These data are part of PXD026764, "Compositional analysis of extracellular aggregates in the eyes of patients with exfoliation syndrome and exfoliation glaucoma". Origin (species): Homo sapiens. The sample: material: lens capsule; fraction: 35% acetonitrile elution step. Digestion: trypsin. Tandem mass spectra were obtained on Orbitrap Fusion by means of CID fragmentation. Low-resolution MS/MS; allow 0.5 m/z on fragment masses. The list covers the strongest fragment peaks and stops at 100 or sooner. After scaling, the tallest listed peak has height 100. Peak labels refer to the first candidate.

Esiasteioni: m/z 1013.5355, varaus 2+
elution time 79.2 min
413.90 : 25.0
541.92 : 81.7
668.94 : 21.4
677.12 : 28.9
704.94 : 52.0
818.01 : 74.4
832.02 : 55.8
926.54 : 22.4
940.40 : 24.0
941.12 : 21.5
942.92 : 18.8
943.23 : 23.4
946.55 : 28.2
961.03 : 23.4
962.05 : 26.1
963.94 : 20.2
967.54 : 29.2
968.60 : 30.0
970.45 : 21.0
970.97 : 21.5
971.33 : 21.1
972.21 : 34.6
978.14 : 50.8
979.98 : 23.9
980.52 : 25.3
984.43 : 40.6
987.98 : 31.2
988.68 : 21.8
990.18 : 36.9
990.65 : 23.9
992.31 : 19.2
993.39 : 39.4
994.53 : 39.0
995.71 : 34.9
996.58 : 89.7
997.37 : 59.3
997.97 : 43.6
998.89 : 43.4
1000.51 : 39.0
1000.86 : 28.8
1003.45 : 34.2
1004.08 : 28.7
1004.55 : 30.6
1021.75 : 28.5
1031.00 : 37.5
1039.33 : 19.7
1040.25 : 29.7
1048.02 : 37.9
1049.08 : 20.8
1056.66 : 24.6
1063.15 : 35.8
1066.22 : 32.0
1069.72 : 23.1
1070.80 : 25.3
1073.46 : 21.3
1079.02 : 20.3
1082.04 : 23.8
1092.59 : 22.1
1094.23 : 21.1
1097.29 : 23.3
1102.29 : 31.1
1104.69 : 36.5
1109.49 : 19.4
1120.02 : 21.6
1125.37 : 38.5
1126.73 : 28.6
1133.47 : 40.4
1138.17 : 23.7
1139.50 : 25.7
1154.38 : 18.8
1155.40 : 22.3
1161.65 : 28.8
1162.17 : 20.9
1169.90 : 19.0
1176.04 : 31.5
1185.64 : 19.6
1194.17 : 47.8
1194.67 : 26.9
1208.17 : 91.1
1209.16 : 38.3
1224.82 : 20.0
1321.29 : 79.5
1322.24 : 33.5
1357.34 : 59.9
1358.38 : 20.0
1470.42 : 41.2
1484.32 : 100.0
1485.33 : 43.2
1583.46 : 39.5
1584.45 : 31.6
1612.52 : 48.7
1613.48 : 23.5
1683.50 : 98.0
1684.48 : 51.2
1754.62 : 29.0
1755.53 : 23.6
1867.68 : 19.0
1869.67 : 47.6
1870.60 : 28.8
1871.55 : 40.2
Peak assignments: 668.94 y(6), 832.02 y(7), 1208.17 y(10), 1321.29 y(11), 1484.32 y(12), 1612.52 y(13), 1683.50 y(14), 413.90 b(2), 541.92 b(3), 704.94 b(4), 818.01 b(5), 978.14 b(6), 1194.17 b(8), 1357.34 b(9), 1470.42 b(10), 1583.46 b(11), 1754.62 b(13), 677.12 a(4), 961.03 y(8) or b(6)-17, 1004.08 p-18(2+), 1209.16 y(10) M+1, 1322.24 y(11) M+1, 1358.38 b(9) M+1, 1485.33 y(12) M+1, 1584.45 b(11) M+1, 1613.48 y(13) M+1, 1684.48 y(14) M+1, 1755.53 b(13) M+1
Best match: (tmt)-LAQYLC(cam)SEYLLGNPR (secure, 99%)
Chemical formula: C88[13C]4H145N22[15N]O26S
Mass error: +0.4 ppm
Backbone bonds with an ion: 11 of 14
Source protein: Carboxypeptidase Z (CPZ, Q66K79)
Protein positions: 261-275
Termini: one end was not made by the enzyme
Residues the ladder does not order: S7-E8, G12-N13, P14-R15